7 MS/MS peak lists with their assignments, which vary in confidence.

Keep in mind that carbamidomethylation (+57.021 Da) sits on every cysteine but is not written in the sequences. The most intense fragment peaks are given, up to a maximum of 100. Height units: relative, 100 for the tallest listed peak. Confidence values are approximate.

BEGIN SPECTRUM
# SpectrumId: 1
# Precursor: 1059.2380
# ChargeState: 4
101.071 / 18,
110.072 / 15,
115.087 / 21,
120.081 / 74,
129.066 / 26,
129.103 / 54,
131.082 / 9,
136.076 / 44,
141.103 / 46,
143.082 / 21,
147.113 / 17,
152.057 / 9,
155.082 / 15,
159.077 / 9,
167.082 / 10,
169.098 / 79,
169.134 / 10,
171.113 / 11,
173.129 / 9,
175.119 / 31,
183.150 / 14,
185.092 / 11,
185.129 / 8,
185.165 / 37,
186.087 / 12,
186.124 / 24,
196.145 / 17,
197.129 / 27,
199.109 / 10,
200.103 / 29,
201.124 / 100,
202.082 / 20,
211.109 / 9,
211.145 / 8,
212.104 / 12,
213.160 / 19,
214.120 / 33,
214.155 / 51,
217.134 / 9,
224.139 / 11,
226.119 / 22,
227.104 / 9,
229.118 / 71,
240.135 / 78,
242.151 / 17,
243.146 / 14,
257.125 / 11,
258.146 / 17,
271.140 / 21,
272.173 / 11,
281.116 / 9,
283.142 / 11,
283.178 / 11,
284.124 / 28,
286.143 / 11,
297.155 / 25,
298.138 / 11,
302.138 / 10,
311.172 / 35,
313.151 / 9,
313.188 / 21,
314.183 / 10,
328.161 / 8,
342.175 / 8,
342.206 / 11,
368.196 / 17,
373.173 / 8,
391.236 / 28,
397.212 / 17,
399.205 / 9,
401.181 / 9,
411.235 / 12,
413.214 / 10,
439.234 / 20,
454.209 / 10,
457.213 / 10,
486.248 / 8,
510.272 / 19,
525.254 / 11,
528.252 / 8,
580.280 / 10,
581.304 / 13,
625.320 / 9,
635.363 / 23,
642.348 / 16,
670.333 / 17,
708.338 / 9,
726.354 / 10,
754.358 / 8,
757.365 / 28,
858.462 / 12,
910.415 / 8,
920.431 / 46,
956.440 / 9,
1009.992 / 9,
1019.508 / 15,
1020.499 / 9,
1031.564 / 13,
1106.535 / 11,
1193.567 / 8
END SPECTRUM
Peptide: QIY[+79.9663]SAWCQDHTGSPKPHATSPLPSPTNSSVYSGYFQR via the M+2 peak (0.20) or QIYS[+79.9663]AWCQDHTGSPKPHATSPLPSPTNSSVYSGYFQR via the M+2 peak (0.10) or QIYSAWCQDHTGS[+79.9663]PKPHATSPLPSPTNSSVYSGYFQR via the M+2 peak (0.10) or QIYSAWCQDHTGSPKPHATS[+79.9663]PLPSPTNSSVYSGYFQR via the M+2 peak (0.05)
Same sequence; the site is what is uncertain.
Precursor neutral mass: 4232.923 Da (M+2 peak)
Peak assignments, taking the likeliest candidate:
120.081,imm. F
214.155,a2
920.431,y7
136.076,imm. Y
175.119,y1
757.365,y6
101.071,a1
670.333,y5
242.151,b2
1019.508,y8
110.072,imm. H
224.139,b2-H2O
1106.535,y9
1193.567,y10

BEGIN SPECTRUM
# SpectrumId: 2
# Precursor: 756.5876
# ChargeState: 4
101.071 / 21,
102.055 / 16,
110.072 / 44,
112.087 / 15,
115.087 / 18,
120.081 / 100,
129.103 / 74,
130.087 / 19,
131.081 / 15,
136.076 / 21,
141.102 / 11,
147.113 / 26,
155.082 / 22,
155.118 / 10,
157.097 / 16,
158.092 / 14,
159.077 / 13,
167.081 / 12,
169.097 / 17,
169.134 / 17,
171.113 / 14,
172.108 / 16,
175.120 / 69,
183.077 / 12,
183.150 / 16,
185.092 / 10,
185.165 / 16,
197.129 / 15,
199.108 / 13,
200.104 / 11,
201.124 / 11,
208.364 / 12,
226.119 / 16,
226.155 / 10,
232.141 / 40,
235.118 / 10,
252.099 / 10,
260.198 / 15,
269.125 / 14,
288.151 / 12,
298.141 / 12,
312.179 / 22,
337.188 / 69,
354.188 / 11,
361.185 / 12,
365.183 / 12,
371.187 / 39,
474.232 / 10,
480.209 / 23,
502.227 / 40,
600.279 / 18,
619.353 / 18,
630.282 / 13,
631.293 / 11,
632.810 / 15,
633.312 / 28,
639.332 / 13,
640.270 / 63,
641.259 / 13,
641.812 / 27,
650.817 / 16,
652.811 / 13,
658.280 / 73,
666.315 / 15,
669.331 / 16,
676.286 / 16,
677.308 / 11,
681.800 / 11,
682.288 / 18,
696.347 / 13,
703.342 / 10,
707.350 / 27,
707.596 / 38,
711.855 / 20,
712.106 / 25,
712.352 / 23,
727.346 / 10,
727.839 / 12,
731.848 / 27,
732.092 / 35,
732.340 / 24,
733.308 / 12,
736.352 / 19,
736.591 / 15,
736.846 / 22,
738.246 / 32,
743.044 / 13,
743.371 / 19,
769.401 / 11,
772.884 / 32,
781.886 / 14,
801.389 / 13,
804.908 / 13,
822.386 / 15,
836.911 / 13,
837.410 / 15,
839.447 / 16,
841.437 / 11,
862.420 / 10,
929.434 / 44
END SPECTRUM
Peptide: TTDGRS[+79.9663]PTAIGRPHDQRS[+79.9663]PVNEEEGR via the M+1 peak (0.50) or TT[+79.9663]DGRSPTAIGRPHDQRS[+79.9663]PVNEEEGR via the M+1 peak (0.25) or T[+79.9663]TDGRSPTAIGRPHDQRS[+79.9663]PVNEEEGR via the M+1 peak (0.05)
Same sequence; the site is what is uncertain.
Precursor neutral mass: 3022.321 Da (M+1 peak)
Peak assignments, taking the likeliest candidate:
175.120,y1
929.434,y8
110.072,imm. H
232.141,y2
772.884,b15-H3PO4^2
731.848,p-H3PO4^4
641.812,y11-H3PO4^2
101.071,imm. Q
682.288,y11-NH3^2
600.279,b6-H3PO4
102.055,imm. E
837.410,b16-H3PO4^2 13C
112.087,imm. R-NH3
158.092,y1-NH3
836.911,b16-H3PO4^2
733.308,y6
361.185,y3
681.800,y11-H2O^2
185.092,b2-H2O

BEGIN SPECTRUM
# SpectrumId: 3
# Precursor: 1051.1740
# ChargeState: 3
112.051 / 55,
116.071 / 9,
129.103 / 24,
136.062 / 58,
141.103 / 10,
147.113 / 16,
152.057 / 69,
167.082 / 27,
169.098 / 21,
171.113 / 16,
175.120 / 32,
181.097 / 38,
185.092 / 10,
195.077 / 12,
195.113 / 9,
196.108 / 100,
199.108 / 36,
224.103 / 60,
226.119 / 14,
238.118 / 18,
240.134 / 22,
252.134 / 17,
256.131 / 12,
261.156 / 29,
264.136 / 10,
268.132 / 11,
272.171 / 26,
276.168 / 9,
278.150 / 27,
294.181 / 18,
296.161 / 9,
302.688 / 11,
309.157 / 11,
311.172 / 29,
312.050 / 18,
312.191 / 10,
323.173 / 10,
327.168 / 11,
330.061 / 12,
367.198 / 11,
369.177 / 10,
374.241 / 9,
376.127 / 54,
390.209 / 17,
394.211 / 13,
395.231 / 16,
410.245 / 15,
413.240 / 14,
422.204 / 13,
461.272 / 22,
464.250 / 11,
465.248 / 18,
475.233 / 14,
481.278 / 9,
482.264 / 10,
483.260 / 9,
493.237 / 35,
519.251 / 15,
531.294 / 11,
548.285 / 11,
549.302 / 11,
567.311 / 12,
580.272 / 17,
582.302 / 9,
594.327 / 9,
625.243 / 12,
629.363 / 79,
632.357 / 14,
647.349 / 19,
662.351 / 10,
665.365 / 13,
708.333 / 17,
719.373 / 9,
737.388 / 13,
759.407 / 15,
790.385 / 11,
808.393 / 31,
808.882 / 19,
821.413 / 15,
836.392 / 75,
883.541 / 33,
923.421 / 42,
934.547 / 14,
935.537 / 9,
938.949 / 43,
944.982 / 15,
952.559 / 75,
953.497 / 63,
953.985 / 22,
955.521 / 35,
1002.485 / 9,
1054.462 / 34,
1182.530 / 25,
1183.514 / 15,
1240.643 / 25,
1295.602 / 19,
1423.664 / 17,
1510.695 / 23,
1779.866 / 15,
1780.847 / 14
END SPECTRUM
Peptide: STPTLTT[+79.9663]APAAAVTTAPPT[+79.9663]PSTPTQPASLNK via the M+1 peak (0.25) or ST[+79.9663]PTLTTAPAAAVTTAPPT[+79.9663]PSTPTQPASLNK via the M+1 peak (0.15) or STPTLT[+79.9663]TAPAAAVTTAPPT[+79.9663]PSTPTQPASLNK via the M+1 peak (0.15) or STPT[+79.9663]LTTAPAAAVTTAPPT[+79.9663]PSTPTQPASLNK via the M+1 peak (0.10)
Same sequence; the site is what is uncertain.
Precursor neutral mass: 3150.500 Da (M+1 peak)
Peak assignments, taking the likeliest candidate:
629.363,y6
955.521,y9
808.393,y15^2
261.156,y2
129.103,y1-H2O
461.272,y4
147.113,y1
759.407,y15-H3PO4^2
268.132,b3-H2O
662.351,y13-H3PO4^2
369.177,b4-H2O
482.264,b5-H2O
374.241,y3

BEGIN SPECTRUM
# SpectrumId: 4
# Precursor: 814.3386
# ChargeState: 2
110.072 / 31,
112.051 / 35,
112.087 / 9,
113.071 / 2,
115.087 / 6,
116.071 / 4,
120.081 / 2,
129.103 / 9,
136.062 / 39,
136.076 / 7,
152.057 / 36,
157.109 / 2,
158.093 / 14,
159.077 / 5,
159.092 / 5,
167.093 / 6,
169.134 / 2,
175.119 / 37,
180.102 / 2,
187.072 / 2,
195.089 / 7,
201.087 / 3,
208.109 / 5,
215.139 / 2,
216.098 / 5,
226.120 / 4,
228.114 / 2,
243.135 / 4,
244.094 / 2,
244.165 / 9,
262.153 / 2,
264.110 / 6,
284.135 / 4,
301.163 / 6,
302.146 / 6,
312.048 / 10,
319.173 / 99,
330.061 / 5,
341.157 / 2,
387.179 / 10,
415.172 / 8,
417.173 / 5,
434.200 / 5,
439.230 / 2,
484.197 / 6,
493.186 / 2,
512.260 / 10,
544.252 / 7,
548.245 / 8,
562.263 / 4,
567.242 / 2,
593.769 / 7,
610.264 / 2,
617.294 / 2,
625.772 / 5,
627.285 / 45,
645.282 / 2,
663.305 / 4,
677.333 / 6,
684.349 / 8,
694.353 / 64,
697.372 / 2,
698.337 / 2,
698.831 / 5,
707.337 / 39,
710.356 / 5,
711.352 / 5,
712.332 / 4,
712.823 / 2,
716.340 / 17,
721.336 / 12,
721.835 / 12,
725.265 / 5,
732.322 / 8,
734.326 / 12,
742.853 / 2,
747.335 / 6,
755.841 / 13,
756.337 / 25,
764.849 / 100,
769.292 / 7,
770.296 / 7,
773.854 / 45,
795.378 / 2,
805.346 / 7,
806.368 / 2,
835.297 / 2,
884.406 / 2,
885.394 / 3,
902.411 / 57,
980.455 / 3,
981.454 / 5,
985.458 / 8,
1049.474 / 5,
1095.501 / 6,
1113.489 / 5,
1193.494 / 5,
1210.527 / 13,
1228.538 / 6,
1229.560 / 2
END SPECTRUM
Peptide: DAGGSRT[+79.9663]PAWNDGSR via the M+1 peak (0.99)
PTMs: phosphorylation on T7 | Precursor neutral mass: 1626.663 Da (M+1 peak)
Peak assignments:
764.849,p-H3PO4^2
319.173,y3
902.411,y8
627.285,b7-H3PO4
707.337,y14-H3PO4^2
175.119,y1
756.337,y14^2
158.093,y1-NH3
1210.527,b12-H3PO4
734.326,y6
112.087,imm. R-NH3
985.458,y9-H3PO4
548.245,y5
805.346,y7
544.252,b6
302.146,y3-NH3
301.163,y3-H2O
1095.501,b11-H3PO4
434.200,y4
159.077,a2
216.098,a3
159.092,imm. W
981.454,b10-H3PO4
725.265,b7
417.173,y4-NH3
1193.494,b11
885.394,y8-NH3
884.406,y8-H2O
795.378,b9-H3PO4
187.072,b2
157.109,y1-H2O
244.094,b3
262.153,y2

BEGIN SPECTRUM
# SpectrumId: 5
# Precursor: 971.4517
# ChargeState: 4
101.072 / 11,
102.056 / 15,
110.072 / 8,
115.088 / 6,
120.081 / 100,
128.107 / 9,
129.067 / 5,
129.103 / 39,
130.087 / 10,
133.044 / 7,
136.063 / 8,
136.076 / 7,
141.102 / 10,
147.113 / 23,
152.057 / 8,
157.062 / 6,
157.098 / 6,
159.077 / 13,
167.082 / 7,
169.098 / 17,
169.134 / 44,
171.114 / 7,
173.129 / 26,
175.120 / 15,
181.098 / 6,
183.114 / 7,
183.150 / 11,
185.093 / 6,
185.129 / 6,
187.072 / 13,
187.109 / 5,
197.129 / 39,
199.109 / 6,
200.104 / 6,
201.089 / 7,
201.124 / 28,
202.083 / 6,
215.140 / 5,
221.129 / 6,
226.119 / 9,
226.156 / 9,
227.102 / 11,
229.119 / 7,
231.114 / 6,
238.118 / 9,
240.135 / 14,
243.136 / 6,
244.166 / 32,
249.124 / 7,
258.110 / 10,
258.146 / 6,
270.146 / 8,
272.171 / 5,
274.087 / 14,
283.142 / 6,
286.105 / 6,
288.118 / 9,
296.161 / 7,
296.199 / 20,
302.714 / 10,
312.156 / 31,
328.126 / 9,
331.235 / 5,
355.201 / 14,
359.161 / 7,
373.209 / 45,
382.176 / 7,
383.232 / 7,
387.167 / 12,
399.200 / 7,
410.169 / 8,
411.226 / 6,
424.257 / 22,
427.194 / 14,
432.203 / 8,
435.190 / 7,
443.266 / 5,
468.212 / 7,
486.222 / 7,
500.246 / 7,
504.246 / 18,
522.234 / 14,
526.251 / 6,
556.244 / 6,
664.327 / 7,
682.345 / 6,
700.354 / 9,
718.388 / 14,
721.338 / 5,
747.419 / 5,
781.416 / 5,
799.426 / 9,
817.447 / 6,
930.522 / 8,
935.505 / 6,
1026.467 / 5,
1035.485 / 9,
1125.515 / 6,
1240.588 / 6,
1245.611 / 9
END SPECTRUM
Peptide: TPHM[+15.9949]PSRPDPGPSAHARY[+79.9663]SSWASPSSSSSSRPVPPK via the M+1 peak (0.15) or TPHM[+15.9949]PSRPDPGPSAHARYSSWAS[+79.9663]PSSSSSSRPVPPK via the M+1 peak (0.10) or T[+79.9663]PHM[+15.9949]PSRPDPGPSAHARYSSWASPSSSSSSRPVPPK via the M+1 peak (0.05) or TPHM[+15.9949]PS[+79.9663]RPDPGPSAHARYSSWASPSSSSSSRPVPPK via the M+1 peak (0.05)
Same sequence; the site is what is uncertain.
Precursor neutral mass: 3881.778 Da (M+1 peak)
Peak assignments, taking the likeliest candidate:
129.103,y1-H2O
244.166,y2
147.113,y1
130.087,y1-NH3
1035.485,b9
226.156,y2-H2O
700.354,y14^2
110.072,imm. H
136.076,imm. Y
171.114,y3^2
181.098,b2-H2O
199.109,b2
1026.467,b18^2

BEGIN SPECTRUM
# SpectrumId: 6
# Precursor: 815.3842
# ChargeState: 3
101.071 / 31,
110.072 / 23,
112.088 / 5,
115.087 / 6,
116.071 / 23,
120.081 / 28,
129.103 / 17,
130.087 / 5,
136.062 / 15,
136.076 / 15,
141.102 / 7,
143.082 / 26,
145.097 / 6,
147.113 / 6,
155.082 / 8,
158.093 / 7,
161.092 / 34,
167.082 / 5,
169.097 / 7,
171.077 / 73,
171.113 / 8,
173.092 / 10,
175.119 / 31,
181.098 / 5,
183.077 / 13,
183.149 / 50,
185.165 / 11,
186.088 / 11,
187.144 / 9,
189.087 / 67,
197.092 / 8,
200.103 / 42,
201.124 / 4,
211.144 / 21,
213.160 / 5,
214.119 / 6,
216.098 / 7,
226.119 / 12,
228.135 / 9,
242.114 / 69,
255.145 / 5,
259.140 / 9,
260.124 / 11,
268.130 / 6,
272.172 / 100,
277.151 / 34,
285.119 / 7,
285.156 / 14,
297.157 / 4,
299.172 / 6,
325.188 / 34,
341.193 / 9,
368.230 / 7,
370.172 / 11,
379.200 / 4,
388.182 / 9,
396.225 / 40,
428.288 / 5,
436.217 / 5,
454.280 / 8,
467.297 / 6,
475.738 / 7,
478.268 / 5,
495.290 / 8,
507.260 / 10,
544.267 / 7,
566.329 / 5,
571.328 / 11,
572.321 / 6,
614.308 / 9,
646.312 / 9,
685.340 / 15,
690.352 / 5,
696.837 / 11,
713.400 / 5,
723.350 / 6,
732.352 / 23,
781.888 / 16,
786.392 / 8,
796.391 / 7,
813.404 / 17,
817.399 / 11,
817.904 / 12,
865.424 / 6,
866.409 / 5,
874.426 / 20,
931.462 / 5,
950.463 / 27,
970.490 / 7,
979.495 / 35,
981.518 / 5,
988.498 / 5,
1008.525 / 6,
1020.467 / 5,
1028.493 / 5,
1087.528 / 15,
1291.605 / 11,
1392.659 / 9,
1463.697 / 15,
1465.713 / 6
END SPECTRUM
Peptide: STAQPINAVATGFHHQACLS[+79.9663]PR via the M+1 peak (0.99)
PTMs: phosphorylation on S20 | Precursor neutral mass: 2443.131 Da (M+1 peak)
Peak assignments:
272.172,y2
171.077,b2-H2O
242.114,b3-H2O
189.087,b2
183.149,int PI-CO
200.103,int AQ
396.225,int PINA
979.495,y18-H3PO4^2
161.092,a2
325.188,int PIN
101.071,imm. Q
175.119,y1
120.081,imm. F
950.463,y8-H3PO4
732.352,y13-H3PO4^2
110.072,imm. H
211.144,int PI
874.426,y16-H3PO4^2
813.404,y7-H3PO4
781.888,y14-H3PO4^2
1463.697,y13-H3PO4
1087.528,y9-H3PO4
685.340,y6-H3PO4
285.156,int NAV
817.904,y15-H3PO4^2 13C
226.119,int QP
260.124,b3
1291.605,y11-H3PO4
696.837,y12-H3PO4^2
370.172,b4-H2O
186.088,int NA
817.399,y15-H3PO4^2
173.092,int TA
388.182,b4
228.135,int IN
1392.659,y12-H3PO4
646.312,y11-H3PO4^2
341.193,y3-H3PO4
614.308,y5-H3PO4
495.290,int PINAV
454.280,y4-H3PO4
155.082,int TA-H2O
171.113,int AV
158.093,y1-NH3
475.738,y8-H3PO4^2
544.267,y9-H3PO4^2
299.172,int INA
145.097,int TA-CO
112.088,imm. R-NH3
566.329,int PINAVA
255.145,y2-NH3
297.157,int AQP

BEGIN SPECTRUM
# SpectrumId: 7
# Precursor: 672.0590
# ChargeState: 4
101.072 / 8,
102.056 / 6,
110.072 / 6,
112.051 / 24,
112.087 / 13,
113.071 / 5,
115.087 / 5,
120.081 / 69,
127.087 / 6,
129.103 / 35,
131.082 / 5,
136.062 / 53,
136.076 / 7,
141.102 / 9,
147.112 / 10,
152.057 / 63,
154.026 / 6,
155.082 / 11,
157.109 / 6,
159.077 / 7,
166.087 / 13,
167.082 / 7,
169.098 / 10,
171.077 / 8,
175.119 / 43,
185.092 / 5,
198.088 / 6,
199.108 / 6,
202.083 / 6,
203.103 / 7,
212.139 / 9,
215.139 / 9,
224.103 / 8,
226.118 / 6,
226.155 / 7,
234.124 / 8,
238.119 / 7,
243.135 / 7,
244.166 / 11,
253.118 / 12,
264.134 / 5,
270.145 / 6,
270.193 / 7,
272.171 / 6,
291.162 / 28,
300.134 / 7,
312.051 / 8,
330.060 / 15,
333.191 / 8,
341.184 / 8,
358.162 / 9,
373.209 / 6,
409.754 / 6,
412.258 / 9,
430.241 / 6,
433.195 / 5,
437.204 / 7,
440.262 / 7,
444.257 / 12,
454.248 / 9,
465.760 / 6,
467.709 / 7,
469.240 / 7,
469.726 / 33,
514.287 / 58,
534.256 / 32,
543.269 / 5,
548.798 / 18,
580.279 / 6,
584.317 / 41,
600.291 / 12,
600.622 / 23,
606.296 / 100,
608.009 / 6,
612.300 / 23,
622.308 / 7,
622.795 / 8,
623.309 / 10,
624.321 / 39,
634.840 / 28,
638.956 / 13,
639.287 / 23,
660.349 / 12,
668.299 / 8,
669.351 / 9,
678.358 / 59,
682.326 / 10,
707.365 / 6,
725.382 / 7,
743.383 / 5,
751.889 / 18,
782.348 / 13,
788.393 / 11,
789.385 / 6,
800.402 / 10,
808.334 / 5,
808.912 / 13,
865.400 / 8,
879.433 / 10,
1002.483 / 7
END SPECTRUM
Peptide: KTS[+79.9663]ISANTSNFSTAS[+79.9663]PATASRPATR via the M+1 peak (0.40) or KTSIS[+79.9663]ANTSNFSTAS[+79.9663]PATASRPATR via the M+1 peak (0.30) or KT[+79.9663]SISANTSNFSTAS[+79.9663]PATASRPATR via the M+1 peak (0.20)
Same sequence; the site is what is uncertain.
Precursor neutral mass: 2684.207 Da (M+1 peak)
Peak assignments, taking the likeliest candidate:
120.081,imm. F
678.358,y14-H3PO4^2
514.287,y10^2
175.119,y1
584.317,y12-H3PO4^2
534.256,y15^3
634.840,y13-H3PO4^2
548.798,y11-H3PO4^2
751.889,y15-H3PO4^2
112.087,imm. R-NH3
782.348,b7
808.912,y16-H3PO4^2
444.257,y4
212.139,b2-H2O
412.258,b4-H3PO4
341.184,int PATA
668.299,b6
430.241,y8^2
270.145,int PAT
465.760,y9^2
157.109,y1-H2O
433.195,b8-H2O^2

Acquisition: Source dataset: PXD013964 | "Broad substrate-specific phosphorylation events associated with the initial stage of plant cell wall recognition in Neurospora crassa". Derived from Neurospora crassa. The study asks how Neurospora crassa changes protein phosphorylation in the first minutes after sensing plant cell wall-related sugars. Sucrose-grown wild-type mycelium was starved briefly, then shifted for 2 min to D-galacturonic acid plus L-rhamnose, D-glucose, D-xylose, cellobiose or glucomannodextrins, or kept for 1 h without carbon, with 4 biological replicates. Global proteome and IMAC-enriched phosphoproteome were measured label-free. The protease used was trypsin. Acquisition was done on Q Exactive.